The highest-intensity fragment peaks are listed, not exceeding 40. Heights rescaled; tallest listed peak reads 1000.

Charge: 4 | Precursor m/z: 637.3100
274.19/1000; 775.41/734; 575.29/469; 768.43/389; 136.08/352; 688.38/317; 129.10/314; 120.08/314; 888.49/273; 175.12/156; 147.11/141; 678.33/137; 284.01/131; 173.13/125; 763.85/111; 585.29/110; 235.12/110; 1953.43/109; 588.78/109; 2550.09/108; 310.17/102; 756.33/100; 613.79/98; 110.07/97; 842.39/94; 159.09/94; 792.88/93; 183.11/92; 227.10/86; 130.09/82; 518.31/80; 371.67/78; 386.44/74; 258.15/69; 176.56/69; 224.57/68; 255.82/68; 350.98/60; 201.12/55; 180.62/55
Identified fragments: y1 175.12, y2 274.19, y4 575.29, y5 688.38, y6 775.41, y7 888.49, b2 235.12, b6 2+ 371.67, b11 2+ 585.29, b13 2+ 678.33, LS-CO internal 173.13, LS-H2O internal 183.11, LS internal 201.12, immonium H 110.07, immonium W 159.09
Leading candidate: HPNQQHVVATGGQ(deam)DGMLSIWDVR - low / HPN(deam)QQHVVATGGQDGMLSIWDVR - very low / HPNQ(deam)QHVVATGGQDGMLSIWDVR - very low / HPNQQ(deam)HVVATGGQDGMLSIWDVR - very low
The fragments leave the site open.
Organism: Homo sapiens

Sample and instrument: Sample species: Homo sapiens. Protease for the digest: trypsin. Fragmentation | HCD.